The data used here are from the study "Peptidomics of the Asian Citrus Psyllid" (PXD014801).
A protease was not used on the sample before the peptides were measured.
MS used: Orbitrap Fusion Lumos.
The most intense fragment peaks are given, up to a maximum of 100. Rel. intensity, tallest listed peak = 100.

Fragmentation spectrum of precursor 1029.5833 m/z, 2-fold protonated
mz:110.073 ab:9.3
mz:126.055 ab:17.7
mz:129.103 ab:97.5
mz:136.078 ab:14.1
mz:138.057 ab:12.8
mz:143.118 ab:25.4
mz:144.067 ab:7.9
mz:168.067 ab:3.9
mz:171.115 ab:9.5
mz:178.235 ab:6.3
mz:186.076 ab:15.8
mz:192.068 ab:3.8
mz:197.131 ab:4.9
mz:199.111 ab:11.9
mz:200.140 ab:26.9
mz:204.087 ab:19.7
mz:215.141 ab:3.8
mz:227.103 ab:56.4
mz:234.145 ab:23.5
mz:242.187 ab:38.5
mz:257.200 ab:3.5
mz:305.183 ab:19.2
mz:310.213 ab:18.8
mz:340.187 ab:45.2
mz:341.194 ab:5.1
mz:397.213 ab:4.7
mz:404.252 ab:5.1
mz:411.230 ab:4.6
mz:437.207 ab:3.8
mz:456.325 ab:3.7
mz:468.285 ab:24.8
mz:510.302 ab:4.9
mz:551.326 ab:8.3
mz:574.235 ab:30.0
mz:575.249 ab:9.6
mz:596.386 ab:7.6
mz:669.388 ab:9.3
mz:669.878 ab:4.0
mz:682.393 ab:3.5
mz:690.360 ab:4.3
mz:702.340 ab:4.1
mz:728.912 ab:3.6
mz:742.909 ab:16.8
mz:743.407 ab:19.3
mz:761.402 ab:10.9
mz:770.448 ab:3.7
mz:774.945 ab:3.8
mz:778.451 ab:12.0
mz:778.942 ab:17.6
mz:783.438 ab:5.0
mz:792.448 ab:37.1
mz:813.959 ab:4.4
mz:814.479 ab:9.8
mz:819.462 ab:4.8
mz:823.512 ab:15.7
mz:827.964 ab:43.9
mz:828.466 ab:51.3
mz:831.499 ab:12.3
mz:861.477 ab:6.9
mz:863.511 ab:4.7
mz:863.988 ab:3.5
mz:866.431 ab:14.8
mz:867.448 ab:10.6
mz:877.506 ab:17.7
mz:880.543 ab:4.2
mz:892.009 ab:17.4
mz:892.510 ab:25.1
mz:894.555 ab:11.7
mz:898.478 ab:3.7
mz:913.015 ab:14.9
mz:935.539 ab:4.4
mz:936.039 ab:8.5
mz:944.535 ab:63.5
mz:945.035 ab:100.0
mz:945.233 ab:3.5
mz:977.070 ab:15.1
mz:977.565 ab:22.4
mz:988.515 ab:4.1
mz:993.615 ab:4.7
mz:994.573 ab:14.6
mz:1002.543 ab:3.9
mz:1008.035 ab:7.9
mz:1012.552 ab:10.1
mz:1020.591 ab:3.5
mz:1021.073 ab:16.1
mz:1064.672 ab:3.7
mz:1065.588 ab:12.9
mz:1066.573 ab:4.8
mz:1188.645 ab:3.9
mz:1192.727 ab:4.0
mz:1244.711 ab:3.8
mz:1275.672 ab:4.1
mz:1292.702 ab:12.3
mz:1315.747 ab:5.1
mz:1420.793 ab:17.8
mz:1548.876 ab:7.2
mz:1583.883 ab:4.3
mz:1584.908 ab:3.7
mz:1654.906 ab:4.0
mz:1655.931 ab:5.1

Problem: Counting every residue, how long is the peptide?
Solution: Length: 19 residues.

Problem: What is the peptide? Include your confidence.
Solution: AVPELKKNIAKGEEFVAKS, confident

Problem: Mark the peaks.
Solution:
- 143.12: a2
- 171.12: b2
- 234.15: y2
- 305.18: y3
- 340.19: int. PEL
- 397.21: b4
- 404.25: y4
- 468.29: int. PELK
- 510.30: b5
- 551.33: y5
- 774.95: y14 2+
- 819.46: b15-NH3 2+
- 827.96: b15 2+
- 828.47: b15 2+ isotope
- 831.50: y15 2+
- 863.51: b8-NH3
- 866.43: y8
- 877.51: b16 2+
- 880.54: b8
- 913.02: b17 2+
- 935.54: y17-H2O 2+
- 936.04: y17-NH3 2+
- 944.54: y17 2+
- 945.04: y17 2+ isotope
- 977.07: b18 2+
- 977.57: b18 2+ isotope
- 993.62: b9
- 1020.59: precursor-H2O 2+
- 1021.07: precursor-NH3 2+
- 1064.67: b10
- 1192.73: b11
- 1275.67: y12-NH3
- 1292.70: y12
- 1420.79: y13
- 1548.88: y14
- 1654.91: b15

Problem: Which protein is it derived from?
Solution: Malate dehydrogenase, mitochondrial (LOC103509286, A0A3Q0IXQ7), residues 231 to 249.

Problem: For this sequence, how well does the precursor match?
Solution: m/z calculated: 1029.5833. Resulting error: 0.0 ppm.

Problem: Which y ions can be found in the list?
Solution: y2, y3, y4, y5, y8, y12, y13, y14, y15 and y17.